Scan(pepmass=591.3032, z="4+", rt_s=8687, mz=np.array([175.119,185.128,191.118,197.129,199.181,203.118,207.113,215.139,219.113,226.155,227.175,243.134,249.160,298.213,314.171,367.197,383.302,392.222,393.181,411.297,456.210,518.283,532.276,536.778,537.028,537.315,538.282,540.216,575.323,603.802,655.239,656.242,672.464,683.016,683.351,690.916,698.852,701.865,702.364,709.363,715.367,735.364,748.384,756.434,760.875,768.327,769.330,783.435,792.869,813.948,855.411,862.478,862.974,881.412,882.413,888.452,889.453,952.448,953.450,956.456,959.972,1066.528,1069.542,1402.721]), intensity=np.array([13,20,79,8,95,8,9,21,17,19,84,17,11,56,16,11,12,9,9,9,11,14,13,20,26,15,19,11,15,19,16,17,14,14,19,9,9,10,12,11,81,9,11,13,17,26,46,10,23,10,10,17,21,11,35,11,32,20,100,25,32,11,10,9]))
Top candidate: AFPKDDASKPVHLTC[+125.0477]FIGYK
Conf.: very likely
Molecular formula: C110H164N26O30S; Cleavages seen: 9 of 19; Order taken from the database: A1-F2, D5-K9, P10-V11, C15-I17, G18-K20
Marked peaks: 191.118 [a2] | 219.113 [b2] | 367.197 [y3] | 456.210 [PKDD internal] | 536.778 [y18++++] | 537.028 [y18++++ M+1] | 603.802 [y9++] | 683.016 [y17+++] | 683.351 [y17+++ M+1] | 701.865 [y11++] | 702.364 [y11++ M+1] | 715.367 [y18+++] | 855.411 [y6] | 956.456 [y7] | 959.972 [y16++] | 1069.542 [y8] | 1402.721 [y11]

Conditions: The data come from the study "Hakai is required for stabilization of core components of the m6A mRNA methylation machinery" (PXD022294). Derived from Drosophila melanogaster. Sample details: strain: S2R+; material: cells; genotype: control knockdown (lacZ dsRNA). Enzymatic digestion was performed using trypsin. The instrument was Q Exactive Plus, and the fragmentation method was HCD.